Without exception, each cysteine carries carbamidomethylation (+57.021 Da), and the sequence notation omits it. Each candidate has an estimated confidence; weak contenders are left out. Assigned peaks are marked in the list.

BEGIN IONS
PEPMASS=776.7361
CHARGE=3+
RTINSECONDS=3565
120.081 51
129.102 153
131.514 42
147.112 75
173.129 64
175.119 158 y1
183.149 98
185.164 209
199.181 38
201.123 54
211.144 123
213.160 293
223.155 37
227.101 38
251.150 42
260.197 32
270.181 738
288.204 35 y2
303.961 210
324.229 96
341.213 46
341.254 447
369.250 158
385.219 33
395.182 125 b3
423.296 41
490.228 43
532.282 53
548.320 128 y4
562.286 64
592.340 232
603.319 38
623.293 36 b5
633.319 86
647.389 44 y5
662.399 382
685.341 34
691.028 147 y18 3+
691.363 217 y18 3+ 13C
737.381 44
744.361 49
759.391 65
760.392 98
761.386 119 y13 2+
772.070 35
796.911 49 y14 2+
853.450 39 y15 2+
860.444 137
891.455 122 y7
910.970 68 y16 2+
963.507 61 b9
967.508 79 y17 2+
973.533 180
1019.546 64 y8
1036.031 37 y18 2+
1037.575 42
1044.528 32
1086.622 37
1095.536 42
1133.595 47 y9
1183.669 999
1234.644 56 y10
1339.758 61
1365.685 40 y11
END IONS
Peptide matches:
1) WAHLDIAGVMTNKDEVPYLR - 99%
Calculated mass: 2327.1732 Da | Intensity explained: 22% | Cleavages seen: 15 of 19 | From protein: Cytosol aminopeptidase (LAP3, P28838) | Protein positions: 477-496 | Species: Homo sapiens | Measured neutral mass: 2327.186 Da | Order not fixed by the main ion series: W1-A2, G8-V9, D14-E15, P17-Y18
Probably co-isolated: VLGVPIIVQASQAEK [z=2] - 147.112 is y1, 213.160 is b2, 270.181 is b3, 369.250 is b4, 562.286 is y5, 633.319 is y6, 860.444 is y8, 973.533 is y9, 1086.622 is y10, 1183.669 is y11, 1339.758 is y13

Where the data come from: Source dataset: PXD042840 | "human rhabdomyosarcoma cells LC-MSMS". Material from Homo sapiens was analysed. Sample conditions: strain: RD cell line; EV-A71 strain H; material: cells; medium: DMEM with 2% FBS; treatment: EV-A71 infection + Pien Tze Huang; dose: 20 µg/mL Pien Tze Huang; MOI 0.01; time: 24 h. The peptides come from proteins digested with trypsin. Acquired on Q Exactive HF with HCD.